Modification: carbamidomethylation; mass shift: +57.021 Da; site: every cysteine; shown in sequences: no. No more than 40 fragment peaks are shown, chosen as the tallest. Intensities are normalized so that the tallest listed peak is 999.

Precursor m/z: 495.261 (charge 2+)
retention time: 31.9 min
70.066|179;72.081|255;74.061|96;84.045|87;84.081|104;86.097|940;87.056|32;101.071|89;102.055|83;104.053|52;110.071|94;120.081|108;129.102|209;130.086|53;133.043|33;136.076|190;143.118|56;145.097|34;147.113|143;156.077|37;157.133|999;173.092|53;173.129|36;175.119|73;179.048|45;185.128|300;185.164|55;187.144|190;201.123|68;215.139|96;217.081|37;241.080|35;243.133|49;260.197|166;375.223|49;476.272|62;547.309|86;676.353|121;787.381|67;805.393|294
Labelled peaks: 147.113 -> y1; 260.197 -> y2; 375.223 -> y3; 476.272 -> y4; 547.309 -> y5; 676.353 -> y6; 805.393 -> y7; 185.128 -> b2; 129.102 -> y1-H2O; 130.086 -> y1-NH3; 787.381 -> y7-H2O; 157.133 -> a2; 145.097 -> internal AT-CO; 173.092 -> internal AT; 215.139 -> internal IE-CO; 217.081 -> internal TD; 243.133 -> internal IE; 74.061 -> imm. T; 84.045 -> imm. E-H2O; 84.081 -> imm. K-NH3; 86.097 -> imm. L/I; 102.055 -> imm. E
Peptide matches:
#1 AIEEATDLK: almost certain
Modified residues: none
Calculated monoisotopic mass: 988.5077 Da
Share of listed intensity explained: 72%
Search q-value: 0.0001
Protein match: Uncharacterized protein (GL50803_008726, A8BUF3)
Observed mass: 988.507 Da

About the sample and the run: Taxonomy: Giardia lamblia ATCC 50803. Sample conditions: material: trophozoite cells; medium: TYI-S-33; strain: WB-C6; genotype: parental, metronidazole sensitive. The proteins underwent trypsin digestion. How were the spectra acquired? On Q Exactive Plus, using HCD.